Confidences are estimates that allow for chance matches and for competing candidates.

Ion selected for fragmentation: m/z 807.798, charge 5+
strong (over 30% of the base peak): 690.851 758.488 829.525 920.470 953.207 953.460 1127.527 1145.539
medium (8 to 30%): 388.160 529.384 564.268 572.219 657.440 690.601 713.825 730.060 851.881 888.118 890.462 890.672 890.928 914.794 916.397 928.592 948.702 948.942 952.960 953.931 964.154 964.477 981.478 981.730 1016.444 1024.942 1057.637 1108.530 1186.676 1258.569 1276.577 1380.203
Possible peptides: unidentified
Observed mass: 4033.954 Da

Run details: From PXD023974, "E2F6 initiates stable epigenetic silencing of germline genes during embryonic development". The sample was obtained from Mus musculus. MS instrument: Q Exactive Plus.